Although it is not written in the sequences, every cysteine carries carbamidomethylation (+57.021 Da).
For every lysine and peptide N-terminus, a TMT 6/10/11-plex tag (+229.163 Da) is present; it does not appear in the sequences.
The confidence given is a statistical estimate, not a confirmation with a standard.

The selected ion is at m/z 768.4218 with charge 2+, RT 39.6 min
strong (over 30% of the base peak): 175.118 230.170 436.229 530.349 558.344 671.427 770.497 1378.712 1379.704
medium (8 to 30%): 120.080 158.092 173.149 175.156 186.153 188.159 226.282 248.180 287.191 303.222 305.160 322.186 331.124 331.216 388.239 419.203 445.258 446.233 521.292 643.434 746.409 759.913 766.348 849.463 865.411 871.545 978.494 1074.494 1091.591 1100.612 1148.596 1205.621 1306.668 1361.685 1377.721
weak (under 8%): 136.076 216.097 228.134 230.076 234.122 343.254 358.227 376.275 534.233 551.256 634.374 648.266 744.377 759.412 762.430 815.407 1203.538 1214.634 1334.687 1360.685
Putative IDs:
1. TGGIIVTNDNFR, 99%
Modifications: only the fixed ones
Calculated monoisotopic mass: 1534.8306 Da
Matched intensity: 66%
Source protein: NEDD4-binding protein 1 (N4BP1, O75113)
Location: 715-726
Order not fixed by the main ion series: none
Explained peaks:
175.118,y1
322.186,y2
436.229,y3
551.256,y4
766.348,y6
865.411,y7
978.494,y8
1091.591,y9
1148.596,y10
1205.621,y11
331.216,b1
388.239,b2
445.258,b3
558.344,b4
671.427,b5
770.497,b6
871.545,b7
1100.612,b9
158.092,y1-NH3
305.160,y2-NH3
419.203,y3-NH3
534.233,y4-NH3
648.266,y5-NH3
303.222,a1
530.349,a4
643.434,a5
759.412,parent-H2O^2+
759.913,parent-NH3^2+
216.097,internal TN
228.134,internal GGI
230.076,internal ND
331.124,internal TND
120.080,F immonium
230.170,intact tag

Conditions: Sample source (organism): Homo sapiens. Recorded for this sample: strain: SaOS-2; material: osteosarcoma cells; tmt mix: MST4 overexpression and empty vector control, three replicates each. Protease: trypsin. MS instrument: Orbitrap Fusion | fragmentation: HCD.